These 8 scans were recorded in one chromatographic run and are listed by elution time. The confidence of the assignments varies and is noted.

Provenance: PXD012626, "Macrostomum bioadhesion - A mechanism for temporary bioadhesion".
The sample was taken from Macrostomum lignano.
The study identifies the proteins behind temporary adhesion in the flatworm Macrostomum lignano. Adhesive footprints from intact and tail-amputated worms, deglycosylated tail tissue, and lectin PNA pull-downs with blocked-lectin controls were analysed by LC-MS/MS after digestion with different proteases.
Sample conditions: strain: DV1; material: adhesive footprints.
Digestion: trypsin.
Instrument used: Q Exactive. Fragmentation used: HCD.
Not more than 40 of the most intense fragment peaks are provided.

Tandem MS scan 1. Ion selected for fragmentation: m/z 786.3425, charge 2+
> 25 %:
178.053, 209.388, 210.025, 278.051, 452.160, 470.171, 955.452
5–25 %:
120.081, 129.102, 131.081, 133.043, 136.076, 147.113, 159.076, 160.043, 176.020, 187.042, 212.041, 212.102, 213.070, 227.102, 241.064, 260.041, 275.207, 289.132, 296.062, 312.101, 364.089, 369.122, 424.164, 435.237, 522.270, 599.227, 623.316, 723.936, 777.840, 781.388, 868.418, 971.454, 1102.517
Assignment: C(+39.99)PAGTFSSSATSC(+57.02)KK
Assignment confidence: leaning, 75%
Interpreted peaks:
ion	m/z
immonium F	120.081
y1-18	129.102
immonium C(cam)	133.043
y1	147.113
a2	213.070
b2	241.064
y2	275.207
b3	312.101
b4	369.122
y3	435.237
b5-18	452.160
b5	470.171
y4	522.270
b6-18	599.227
y5	623.316
y7	781.388
y8	868.418
y9	955.452
y10	1102.517

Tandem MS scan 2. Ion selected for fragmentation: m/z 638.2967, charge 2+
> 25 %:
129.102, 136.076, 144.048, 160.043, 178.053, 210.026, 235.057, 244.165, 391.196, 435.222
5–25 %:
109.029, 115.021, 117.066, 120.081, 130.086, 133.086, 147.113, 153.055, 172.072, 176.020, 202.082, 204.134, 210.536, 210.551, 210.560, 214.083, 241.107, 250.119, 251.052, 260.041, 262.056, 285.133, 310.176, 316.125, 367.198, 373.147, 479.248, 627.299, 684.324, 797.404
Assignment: SNNYITD(+57.02)TYK
Assignment confidence: tentative, 60%
Alternative assignments: (+57.02)-SNNYITDTYK (doubtful, 5%)
Interpreted peaks for the first candidate:
ion	m/z
y1-18	129.102
y1-17	130.086
immonium Y	136.076
y1	147.113
b2	202.082
y2	310.176
b3	316.125
y5	684.324
y6	797.404

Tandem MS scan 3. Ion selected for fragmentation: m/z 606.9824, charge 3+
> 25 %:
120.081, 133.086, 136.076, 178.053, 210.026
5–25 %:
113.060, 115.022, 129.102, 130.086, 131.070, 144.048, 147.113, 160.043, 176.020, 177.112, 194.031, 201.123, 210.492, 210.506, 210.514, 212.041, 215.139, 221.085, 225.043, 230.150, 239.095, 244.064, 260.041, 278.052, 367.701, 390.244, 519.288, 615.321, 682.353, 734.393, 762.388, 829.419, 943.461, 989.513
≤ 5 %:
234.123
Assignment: AGRTQTFLNFYESRK as its M+1 isotope
Assignment confidence: confident, 99%
Calculated monoisotopic mass: 1816.9220 Da; Residues whose order the peaks leave open: A1-T6, S13-R14
Interpreted peaks:
ion	m/z
immonium F	120.081
y1-18	129.102
y1-17	130.086
immonium Y	136.076
y1	147.113
y3	390.244
y4	519.288
b6	615.321
y5	682.353
a7	734.393
b7	762.388
y6	829.419
y7	943.461
b9	989.513

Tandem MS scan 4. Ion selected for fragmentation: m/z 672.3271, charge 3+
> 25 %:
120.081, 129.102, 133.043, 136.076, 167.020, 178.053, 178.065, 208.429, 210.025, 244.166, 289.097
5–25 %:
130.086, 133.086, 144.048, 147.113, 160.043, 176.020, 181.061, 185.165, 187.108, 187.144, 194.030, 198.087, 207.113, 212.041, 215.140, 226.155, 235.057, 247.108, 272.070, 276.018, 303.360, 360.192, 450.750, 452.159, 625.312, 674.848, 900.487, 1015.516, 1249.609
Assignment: C(+57.02)QYTLVSFDGDASRGLPK as its M+1 isotope
Assignment confidence: fairly confident, 90%
Calculated monoisotopic mass: 2012.9626 Da; Residues whose order the peaks leave open: C1-Q2, T4-L5, S7-F8, G10-L16
Interpreted peaks:
ion	m/z
immonium F	120.081
y1-18	129.102
y1-17	130.086
a1	133.043
immonium Y	136.076
y1	147.113
y2-18	226.155
y2	244.166
b2-17	272.070
b2	289.097
y9^2	450.750
b3	452.159
y12^2	625.312
y13^2	674.848
y9	900.487
y10	1015.516
y12	1249.609

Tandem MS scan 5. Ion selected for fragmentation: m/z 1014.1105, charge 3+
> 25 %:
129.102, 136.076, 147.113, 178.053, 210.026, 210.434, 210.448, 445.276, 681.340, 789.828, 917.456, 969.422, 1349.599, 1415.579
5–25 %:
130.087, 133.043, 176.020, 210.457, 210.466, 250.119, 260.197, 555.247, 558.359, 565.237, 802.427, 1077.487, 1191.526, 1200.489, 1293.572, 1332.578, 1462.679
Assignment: C(+57.02)VKPN(-17.03)VC(+57.02)QC(+57.02)ATNYLGTNC(+57.02)DEDLNAIK
Assignment confidence: leaning, 70%
Interpreted peaks:
ion	m/z
y1-18	129.102
y1-17	130.087
a1	133.043
immonium Y	136.076
y1	147.113
y2	260.197
y4	445.276
y5	558.359
b9^2	565.237
b6	681.340
b13^2	789.828
y7	802.427
y8	917.456
b8	969.422
y9	1077.487
y10	1191.526
b10	1200.489
y12-17	1332.578
y12	1349.599
b12	1415.579
y13	1462.679

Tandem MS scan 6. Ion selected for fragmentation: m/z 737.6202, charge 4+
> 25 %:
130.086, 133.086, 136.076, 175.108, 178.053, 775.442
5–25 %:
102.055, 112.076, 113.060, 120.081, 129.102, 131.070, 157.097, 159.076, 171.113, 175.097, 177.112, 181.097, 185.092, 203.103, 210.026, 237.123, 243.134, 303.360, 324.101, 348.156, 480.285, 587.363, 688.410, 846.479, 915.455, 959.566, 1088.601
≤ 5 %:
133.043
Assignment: TTYC(+57.02)GAGWRNSVYATGLELASTGAGVRK as its M+1 isotope
Assignment confidence: fairly confident, 90%
Calculated monoisotopic mass: 2945.4454 Da; Residues whose order the peaks leave open: Y3-L17, G23-K28
Interpreted peaks:
ion	m/z
immonium E	102.055
y1-18	129.102
y1-17	130.086
immonium C(cam)	133.043
immonium Y	136.076
GV internal	157.097
TG internal	159.076
GL internal	171.113
a2	175.108
b2-18	185.092
b2	203.103
LE internal	243.134
YC(+57.02) internal	324.101
b3-18	348.156
y10^2	480.285
y6	587.363
y7	688.410
y8	775.442
y9	846.479
y26^3	915.455
y10	959.566
y11	1088.601

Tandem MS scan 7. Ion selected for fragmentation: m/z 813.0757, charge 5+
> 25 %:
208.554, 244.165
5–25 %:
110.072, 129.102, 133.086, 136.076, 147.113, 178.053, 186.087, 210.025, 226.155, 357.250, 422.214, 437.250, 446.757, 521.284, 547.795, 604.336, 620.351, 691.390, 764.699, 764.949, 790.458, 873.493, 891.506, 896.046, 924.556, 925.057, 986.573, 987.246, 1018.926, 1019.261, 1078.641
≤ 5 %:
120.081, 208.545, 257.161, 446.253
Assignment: ANVHVVAVTLPPTKPGKTDTAIGGLSVIPARVPPYLAIPK as its M+3 isotope
Assignment confidence: fairly confident, 90%
Calculated monoisotopic mass: 4057.3456 Da; Residues whose order the peaks leave open: A1-N2, V3-H4, P12-I22, G24-A37
Interpreted peaks:
ion	m/z
immonium H	110.072
y1-18	129.102
immonium Y	136.076
y1	147.113
b2	186.087
y2-18	226.155
y2	244.165
a3	257.161
y3	357.250
b4	422.214
b9-18^2	437.250
b9^2	446.253
b9^2 13C	446.757
b5	521.284
b6	620.351
b7	691.390
b8	790.458
b9-18	873.493
b9	891.506
y17^2	896.046
y18^2	924.556
y18^2 13C	925.057
y29^3	986.573
y30^3	1018.926
y30^3 13C	1019.261

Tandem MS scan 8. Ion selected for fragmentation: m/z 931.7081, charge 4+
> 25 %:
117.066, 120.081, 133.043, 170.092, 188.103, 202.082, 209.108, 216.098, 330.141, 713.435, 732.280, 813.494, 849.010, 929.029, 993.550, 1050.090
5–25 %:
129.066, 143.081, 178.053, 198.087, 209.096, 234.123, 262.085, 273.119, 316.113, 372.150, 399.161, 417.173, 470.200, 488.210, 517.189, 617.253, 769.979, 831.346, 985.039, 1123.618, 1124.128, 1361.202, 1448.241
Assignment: (+57.02)-SANSAEDVATC(+57.02)SNNFIEC(+57.02)ASIGGLGLQTNRIRIK
Assignment confidence: tentative, 40%
Interpreted peaks:
ion	m/z
a1	117.066
immonium F	120.081
immonium C(cam)	133.043
a2	188.103
b2-18	198.087
NS internal	202.082
b2	216.098
TC(+57.02) internal	262.085
ANS internal	273.119
AED internal	316.113
b3	330.141
b4-18	399.161
b4	417.173
b5-18	470.200
b5	488.210
b6	617.253
y13^2	713.435
b7	732.280
y14^2	769.979
y15^2	813.494
b8	831.346
y16^2	849.010
y17^2	929.029
y18-17^2	985.039
y18^2	993.550
y19^2	1050.090
y20^2	1123.618
y20^2 13C	1124.128
y24^2	1361.202